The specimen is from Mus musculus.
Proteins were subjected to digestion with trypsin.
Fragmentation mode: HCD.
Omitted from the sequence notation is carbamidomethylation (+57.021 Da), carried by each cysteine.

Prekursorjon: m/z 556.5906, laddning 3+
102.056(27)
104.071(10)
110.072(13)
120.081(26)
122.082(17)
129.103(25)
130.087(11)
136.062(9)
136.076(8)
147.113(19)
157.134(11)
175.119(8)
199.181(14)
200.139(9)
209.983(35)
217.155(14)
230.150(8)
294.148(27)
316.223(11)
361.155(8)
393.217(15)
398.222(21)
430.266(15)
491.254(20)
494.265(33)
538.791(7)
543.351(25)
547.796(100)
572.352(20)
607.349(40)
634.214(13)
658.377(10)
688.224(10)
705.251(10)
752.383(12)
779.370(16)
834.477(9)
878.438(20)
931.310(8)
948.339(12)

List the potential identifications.
1. AGDM[Oxidation]ENAENILTVM[Oxidation]K 99%

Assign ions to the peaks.
102.056	immonium E
129.103	y1-H2O
130.087	y1-NH3
147.113	y1
230.150	y2-CH4SO
294.148	y2
393.217	y3
430.266	y4-CH4SO
494.265	y4
543.351	y5-CH4SO
607.349	y5
634.214	b6
688.224	b7-NH3
705.251	b7
834.477	y7
931.310	b9-NH3
948.339	b9

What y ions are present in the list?
y1, y2, y3, y4, y5 and y7.